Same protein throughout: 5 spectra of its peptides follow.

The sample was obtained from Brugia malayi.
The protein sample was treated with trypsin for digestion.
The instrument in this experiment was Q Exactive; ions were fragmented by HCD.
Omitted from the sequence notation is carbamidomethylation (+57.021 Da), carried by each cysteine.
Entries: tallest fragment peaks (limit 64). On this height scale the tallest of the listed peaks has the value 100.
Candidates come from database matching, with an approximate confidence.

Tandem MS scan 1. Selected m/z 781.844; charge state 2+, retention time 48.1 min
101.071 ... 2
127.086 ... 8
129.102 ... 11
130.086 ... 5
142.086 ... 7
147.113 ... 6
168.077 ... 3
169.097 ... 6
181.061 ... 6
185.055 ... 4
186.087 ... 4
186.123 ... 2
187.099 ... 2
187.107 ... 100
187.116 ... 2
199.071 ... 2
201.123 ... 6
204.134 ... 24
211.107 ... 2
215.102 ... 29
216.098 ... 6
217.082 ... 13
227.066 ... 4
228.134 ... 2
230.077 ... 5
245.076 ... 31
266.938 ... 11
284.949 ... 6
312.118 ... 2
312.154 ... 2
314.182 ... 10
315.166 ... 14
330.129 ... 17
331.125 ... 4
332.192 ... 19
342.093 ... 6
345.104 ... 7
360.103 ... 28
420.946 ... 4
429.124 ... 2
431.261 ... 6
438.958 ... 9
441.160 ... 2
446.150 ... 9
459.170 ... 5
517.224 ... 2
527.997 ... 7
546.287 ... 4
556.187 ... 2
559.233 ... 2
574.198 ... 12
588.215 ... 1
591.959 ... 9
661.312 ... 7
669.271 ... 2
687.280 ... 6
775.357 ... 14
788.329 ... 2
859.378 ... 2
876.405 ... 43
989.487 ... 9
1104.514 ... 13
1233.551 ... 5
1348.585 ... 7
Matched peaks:
* 101.071 = immonium Q
* 129.102 = y1-H2O+
* 130.086 = y1-NH3+
* 147.113 = y1+
* 186.087 = internal-QG
* 186.123 = y2-H2O+
* 187.107 = a2+
* 204.134 = y2+
* 215.102 = b2+
* 216.098 = internal-TN
* 217.082 = internal-DE-CO
* 227.066 = internal-DE-H2O
* 228.134 = internal-VQ
* 230.077 = internal-ND
* 245.076 = internal-DE
* 312.118 = b3-H2O+
* 314.182 = y3-H2O+
* 315.166 = y3-NH3+
* 330.129 = b3+
* 331.125 = internal-TND
* 332.192 = y3+
* 342.093 = internal-DED-H2O
* 345.104 = internal-NDD
* 360.103 = internal-DED
* 431.261 = y4+
* 441.160 = b4-H2O+
* 446.150 = internal-TNDD
* 459.170 = b4+
* 546.287 = y5+
* 556.187 = b5-H2O+
* 574.198 = b5+
* 661.312 = y6+
* 669.271 = b6-H2O+
* 687.280 = b6+
* 775.357 = y7+
* 788.329 = b7+
* 859.378 = y8-NH3+
* 876.405 = y8+
* 989.487 = y9+
* 1104.514 = y10+
* 1233.551 = y11+
* 1348.585 = y12+
Interpretation: DVDEDITNDDVQGK (confidence 99%)

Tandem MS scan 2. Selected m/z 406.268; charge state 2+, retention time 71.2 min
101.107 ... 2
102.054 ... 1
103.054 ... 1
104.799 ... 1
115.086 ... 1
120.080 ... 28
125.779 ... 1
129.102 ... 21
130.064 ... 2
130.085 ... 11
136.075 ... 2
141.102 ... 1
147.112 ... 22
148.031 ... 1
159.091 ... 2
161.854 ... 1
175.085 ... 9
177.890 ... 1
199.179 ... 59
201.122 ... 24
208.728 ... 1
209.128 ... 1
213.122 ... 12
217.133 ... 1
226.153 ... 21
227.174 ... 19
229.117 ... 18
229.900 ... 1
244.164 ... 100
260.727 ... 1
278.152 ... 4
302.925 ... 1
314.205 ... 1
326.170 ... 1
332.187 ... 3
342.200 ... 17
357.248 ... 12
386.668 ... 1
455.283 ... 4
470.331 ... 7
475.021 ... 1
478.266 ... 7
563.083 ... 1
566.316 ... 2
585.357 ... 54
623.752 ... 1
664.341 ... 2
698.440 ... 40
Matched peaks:
* 101.107 = immonium K
* 129.102 = y1-H2O+
* 130.085 = y1-NH3+
* 147.112 = y1+
* 199.179 = a2+
* 201.122 = internal-LD-CO
* 226.153 = y2-H2O+
* 227.174 = b2+
* 229.117 = internal-LD
* 244.164 = y2+
* 314.205 = a3+
* 342.200 = b3+
* 357.248 = y3+
* 455.283 = b4+
* 470.331 = y4+
* 585.357 = y5+
* 698.440 = y6+
Interpretation: ILDILPK (confidence 99%)

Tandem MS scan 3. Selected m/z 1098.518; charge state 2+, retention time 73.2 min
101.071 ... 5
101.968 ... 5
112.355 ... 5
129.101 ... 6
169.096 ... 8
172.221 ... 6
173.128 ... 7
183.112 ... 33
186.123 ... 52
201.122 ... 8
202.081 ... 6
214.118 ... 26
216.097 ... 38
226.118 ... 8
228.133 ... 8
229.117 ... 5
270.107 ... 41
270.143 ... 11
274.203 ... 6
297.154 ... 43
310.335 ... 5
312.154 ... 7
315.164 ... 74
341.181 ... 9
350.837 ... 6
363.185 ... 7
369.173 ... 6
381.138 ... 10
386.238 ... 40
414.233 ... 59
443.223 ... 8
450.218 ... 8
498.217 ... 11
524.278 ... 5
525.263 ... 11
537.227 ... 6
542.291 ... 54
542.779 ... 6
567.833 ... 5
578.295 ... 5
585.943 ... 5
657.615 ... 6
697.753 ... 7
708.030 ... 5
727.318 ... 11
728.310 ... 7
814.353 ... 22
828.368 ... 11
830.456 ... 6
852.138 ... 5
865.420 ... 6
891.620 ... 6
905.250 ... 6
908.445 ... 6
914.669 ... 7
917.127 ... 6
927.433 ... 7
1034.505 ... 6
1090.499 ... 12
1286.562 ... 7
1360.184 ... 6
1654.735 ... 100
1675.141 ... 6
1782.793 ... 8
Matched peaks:
* 101.071 = immonium Q
* 129.101 = y1-H2O+
* 173.128 = a2+
* 183.112 = b2-H2O+
* 186.123 = internal-NV-CO
* 201.122 = b2+
* 202.081 = internal-SN
* 214.118 = internal-NV
* 216.097 = internal-TN
* 226.118 = internal-QP
* 228.133 = internal-VQ
* 229.117 = internal-VE
* 270.107 = internal-PGD
* 297.154 = b3-H2O+
* 315.164 = b3+
* 363.185 = y3+
* 369.173 = internal-PGDV
* 386.238 = a4+
* 414.233 = b4+
* 443.223 = internal-TNVQ
* 450.218 = y4+
* 498.217 = internal-PGDVE
* 524.278 = b5-H2O+
* 525.263 = b5-NH3+
* 542.291 = b5+
* 727.318 = y6+
* 814.353 = y7+
* 927.433 = y8+
* 1286.562 = y11+
* 1654.735 = y15+
* 1782.793 = y16+
Interpretation: VTNVQPGDVETEISNYSTDK (confidence 99%)

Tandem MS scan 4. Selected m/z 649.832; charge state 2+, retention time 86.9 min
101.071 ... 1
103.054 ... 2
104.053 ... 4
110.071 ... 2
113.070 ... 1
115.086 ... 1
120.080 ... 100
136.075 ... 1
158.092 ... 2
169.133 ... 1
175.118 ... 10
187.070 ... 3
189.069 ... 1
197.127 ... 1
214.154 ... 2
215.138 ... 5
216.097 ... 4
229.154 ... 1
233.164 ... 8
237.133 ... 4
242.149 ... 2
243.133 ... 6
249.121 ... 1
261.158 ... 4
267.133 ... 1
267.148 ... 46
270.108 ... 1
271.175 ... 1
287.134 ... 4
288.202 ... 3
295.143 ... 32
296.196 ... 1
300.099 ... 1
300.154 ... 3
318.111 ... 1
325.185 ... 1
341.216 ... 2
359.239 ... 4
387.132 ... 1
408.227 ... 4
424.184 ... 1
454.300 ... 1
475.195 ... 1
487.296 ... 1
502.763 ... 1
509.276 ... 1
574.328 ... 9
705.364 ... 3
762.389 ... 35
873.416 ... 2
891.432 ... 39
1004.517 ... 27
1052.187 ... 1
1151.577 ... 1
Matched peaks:
* 101.071 = immonium Q
* 104.053 = immonium M
* 120.080 = immonium F
* 158.092 = y1-NH3+
* 175.118 = y1+
* 187.070 = internal-EG
* 189.069 = internal-GM
* 215.138 = internal-IE-CO
* 216.097 = internal-SQ
* 233.164 = internal-FI-CO
* 243.133 = internal-IE
* 261.158 = internal-FI
* 267.148 = a2+
* 271.175 = y2-NH3+
* 287.134 = internal-SQA
* 288.202 = y2+
* 295.143 = b2+
* 300.099 = internal-EGM-H2O
* 300.154 = internal-IEG
* 318.111 = internal-EGM
* 359.239 = y3+
* 408.227 = b3+
* 487.296 = y4+
* 502.763 = y9++
* 574.328 = y5+
* 705.364 = y6+
* 762.389 = y7+
* 873.416 = y8-H2O+
* 891.432 = y8+
* 1004.517 = y9+
* 1151.577 = y10+
Interpretation: FFIEGMSQALR (confidence 99%)

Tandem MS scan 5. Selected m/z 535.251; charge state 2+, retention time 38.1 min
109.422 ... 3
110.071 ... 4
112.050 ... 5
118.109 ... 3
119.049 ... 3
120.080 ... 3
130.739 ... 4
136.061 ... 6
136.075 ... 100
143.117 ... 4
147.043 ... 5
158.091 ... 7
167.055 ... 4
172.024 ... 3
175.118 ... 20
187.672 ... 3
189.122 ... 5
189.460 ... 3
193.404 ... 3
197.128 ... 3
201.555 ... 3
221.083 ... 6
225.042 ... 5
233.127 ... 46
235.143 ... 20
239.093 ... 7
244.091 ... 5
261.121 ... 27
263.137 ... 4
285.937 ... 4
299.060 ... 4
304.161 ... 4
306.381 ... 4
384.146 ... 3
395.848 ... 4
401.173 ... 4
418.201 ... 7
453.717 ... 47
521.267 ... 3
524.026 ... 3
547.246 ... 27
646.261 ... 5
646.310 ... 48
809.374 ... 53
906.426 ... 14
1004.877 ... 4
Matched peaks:
* 136.075 = immonium Y
* 158.091 = y1-NH3+
* 175.118 = y1+
* 233.127 = a2+
* 235.143 = internal-YV-CO
* 244.091 = internal-EN
* 261.121 = b2+
* 263.137 = internal-YV
* 304.161 = y2+
* 401.173 = y3-NH3+
* 418.201 = y3+
* 453.717 = y7++
* 547.246 = y4+
* 646.310 = y5+
* 809.374 = y6+
* 906.426 = y7+
Interpretation: YPYVENER (confidence 99%)

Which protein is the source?
Fatty acid synthase (Bm2014, A0A4E9F532).

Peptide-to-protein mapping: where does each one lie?
YPYVENER (180-187), ILDILPK (278-284), DVDEDITNDDVQGK (788-801), FFIEGMSQALR (1150-1160), VTNVQPGDVETEISNYSTDK (1170-1189).

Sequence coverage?
They cover 60 of 1238 residues (5%).